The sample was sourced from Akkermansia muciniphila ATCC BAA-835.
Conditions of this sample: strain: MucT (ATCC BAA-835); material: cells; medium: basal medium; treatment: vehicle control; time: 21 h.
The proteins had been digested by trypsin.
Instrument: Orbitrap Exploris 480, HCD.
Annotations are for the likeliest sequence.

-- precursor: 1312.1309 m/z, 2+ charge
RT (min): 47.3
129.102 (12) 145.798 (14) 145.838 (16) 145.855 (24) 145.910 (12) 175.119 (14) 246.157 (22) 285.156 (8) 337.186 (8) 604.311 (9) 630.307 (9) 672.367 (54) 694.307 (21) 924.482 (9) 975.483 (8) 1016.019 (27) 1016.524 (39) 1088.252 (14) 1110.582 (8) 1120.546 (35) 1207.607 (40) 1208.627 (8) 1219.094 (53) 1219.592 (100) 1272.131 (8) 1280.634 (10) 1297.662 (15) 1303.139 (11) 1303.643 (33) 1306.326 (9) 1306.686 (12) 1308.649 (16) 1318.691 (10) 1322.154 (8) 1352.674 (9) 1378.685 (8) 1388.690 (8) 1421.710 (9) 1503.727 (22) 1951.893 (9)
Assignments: 175.119 (y1), 246.157 (y2), 285.156 (int GVAG), 672.367 (y6), 975.483 (b8), 1016.019 (y18^2), 1016.524 (y18^2 iso1), 1120.546 (y9), 1219.094 (y21^2), 1219.592 (y21^2 iso1), 1303.139 (p-H2O^2), 1303.643 (p-H2O^2 iso1), 1388.690 (b13), 1503.727 (b14), 1951.893 (b17)
Peptide: ADYQDLIRGVAGEDWFDISPEAR, 90%
Modifications: none; Elemental formula: C116H171N31O39; Explained intensity: 58%; Source protein: Lysine--tRNA ligase (lysS, B2UQ97); Species: Akkermansia muciniphila; Observed mass: 2622.247 Da; Stretches of unproven order: A1-D2, Y3-D5, L6-R8, G9-E13, W15-D17, I18-E21